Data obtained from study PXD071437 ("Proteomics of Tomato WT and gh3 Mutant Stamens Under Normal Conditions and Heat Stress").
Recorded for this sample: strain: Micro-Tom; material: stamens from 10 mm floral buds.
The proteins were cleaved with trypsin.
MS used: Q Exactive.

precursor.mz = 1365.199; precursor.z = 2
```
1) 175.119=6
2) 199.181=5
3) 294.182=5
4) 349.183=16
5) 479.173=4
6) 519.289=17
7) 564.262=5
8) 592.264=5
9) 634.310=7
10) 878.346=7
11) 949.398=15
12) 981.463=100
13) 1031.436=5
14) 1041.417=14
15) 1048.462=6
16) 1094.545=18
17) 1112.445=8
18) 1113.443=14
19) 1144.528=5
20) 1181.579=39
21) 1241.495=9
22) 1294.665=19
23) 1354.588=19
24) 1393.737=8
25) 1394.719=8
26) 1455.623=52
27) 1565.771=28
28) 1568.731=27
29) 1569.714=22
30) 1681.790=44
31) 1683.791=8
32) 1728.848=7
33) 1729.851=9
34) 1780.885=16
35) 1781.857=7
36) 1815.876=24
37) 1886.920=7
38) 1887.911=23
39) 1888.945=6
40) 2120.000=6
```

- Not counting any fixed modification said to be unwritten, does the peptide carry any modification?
  No, none.

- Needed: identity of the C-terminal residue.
  Arginine [R].

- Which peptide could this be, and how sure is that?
  LISSPLTMASYGDVLSLPSYDAVSSR
How sure: 90%
Not ruled out: none found

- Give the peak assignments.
  y1 at 175.119, y3 at 349.183, y5 at 519.289, y6 at 634.310, y9 at 981.463, y10 at 1094.545, y11 at 1181.579, y12 at 1294.665, y13 at 1393.737, y15 at 1565.771, y16 at 1728.848, y17 at 1815.876, y18 at 1886.920, a2 at 199.181, y16 isotope at 1729.851